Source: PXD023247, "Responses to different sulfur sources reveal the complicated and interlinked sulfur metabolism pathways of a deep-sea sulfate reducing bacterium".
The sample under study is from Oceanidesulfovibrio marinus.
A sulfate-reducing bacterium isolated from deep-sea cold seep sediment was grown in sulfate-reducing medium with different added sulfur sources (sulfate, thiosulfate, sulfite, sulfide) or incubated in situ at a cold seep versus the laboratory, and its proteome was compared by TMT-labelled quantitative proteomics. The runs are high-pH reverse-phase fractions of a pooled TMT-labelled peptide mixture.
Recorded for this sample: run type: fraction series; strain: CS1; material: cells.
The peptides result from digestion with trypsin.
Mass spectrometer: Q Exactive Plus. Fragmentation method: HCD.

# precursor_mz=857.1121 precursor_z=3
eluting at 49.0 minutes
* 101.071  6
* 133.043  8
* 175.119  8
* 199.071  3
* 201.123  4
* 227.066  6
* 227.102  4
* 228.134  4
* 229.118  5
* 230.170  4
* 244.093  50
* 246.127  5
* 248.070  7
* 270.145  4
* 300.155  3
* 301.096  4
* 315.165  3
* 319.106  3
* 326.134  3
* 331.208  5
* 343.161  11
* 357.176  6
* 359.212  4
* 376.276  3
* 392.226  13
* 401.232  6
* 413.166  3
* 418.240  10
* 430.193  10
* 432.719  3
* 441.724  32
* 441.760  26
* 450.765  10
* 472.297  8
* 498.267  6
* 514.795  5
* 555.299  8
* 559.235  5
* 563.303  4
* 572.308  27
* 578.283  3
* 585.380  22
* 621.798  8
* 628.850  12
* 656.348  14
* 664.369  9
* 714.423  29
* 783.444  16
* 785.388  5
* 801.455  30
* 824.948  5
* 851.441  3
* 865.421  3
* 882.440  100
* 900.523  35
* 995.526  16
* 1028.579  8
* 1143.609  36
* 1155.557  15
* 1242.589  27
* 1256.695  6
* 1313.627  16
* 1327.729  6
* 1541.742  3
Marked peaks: 101.071 immonium Q, 133.043 immonium C(cam), 175.119 y1, 201.123 int DL-CO, 227.102 int PE, 228.134 int VQ, 229.118 int DL, 230.170 tag ion, 244.093 int QD, 248.070 int SC[+57.0215], 300.155 int DLA, 301.096 int ASC[+57.0215]-H2O, 315.165 int SVQ, 319.106 int ASC[+57.0215], 331.208 y3, 343.161 int VQD, 357.176 int QDL, 359.212 b1, 418.240 y4, 430.193 int SVQD, 432.719 y8-H2O++, 441.724 y8++, 472.297 b2, 498.267 y9++, 555.299 y5, 578.283 y10++, 585.380 b3, 621.798 y11++, 656.348 y6, 714.423 b4, 783.444 b5-H2O, 785.388 y7, 801.455 b5, 851.441 precursor-NH3+++, 865.421 y8-NH3, 882.440 y8, 900.523 b6, 995.526 y9, 1028.579 b7, 1143.609 b8, 1155.557 y10, 1242.589 y11, 1256.695 b9, 1313.627 y12, 1327.729 b10, 1541.742 y14
Assignment: [+229.1629]-ELIESVQDLASC[+57.0215]LPETHSGVR
Confidence in the match: 99%
Chemical formula: C106[13C]4H182N29[15N]O38S | Monoisotopic mass: 2568.3057 Da | Precursor error: +3.4 ppm | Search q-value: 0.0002 | Organism: Oceanidesulfovibrio marinus | Observed mass: 2568.314 Da